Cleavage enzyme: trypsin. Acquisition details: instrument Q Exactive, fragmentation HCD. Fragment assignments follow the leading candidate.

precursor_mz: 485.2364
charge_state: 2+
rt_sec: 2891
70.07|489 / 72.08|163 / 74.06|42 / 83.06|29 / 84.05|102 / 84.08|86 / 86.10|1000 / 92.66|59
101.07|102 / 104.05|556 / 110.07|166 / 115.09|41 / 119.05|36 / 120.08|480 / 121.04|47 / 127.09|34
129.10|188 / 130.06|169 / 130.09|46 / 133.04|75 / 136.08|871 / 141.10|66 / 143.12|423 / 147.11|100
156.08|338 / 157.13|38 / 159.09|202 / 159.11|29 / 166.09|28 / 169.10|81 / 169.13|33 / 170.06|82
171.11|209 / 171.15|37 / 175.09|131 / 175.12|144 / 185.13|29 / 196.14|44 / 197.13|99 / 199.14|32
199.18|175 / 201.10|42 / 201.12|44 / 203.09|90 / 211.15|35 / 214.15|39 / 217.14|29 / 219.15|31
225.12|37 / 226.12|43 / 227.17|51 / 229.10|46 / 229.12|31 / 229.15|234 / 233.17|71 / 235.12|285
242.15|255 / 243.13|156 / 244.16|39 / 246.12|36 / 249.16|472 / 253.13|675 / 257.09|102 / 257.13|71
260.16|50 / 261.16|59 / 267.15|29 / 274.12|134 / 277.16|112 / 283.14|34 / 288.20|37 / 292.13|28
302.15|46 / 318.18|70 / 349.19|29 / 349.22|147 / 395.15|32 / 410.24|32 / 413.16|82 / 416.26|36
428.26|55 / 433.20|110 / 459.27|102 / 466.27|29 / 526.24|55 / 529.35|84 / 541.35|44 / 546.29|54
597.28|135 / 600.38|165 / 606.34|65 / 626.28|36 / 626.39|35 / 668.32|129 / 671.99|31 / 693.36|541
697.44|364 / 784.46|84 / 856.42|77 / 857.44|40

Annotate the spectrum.
86.10 imm(L/I), 253.13 y2, 104.05 imm(M), 70.07 imm(P), 143.12 a2, 156.08 y1, 235.12 y2-H2O, 171.11 b2, 110.07 imm(H), 597.28 y5, 274.12 int. MAA, 668.32 y6, 413.16 y3, 133.04 imm(C(cam)), 526.24 y4, 302.15 b3, 395.15 y3-H2O

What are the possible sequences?
GLMAALC[+57.0215]PH
Posterior probability: 99%
Next best: none in contention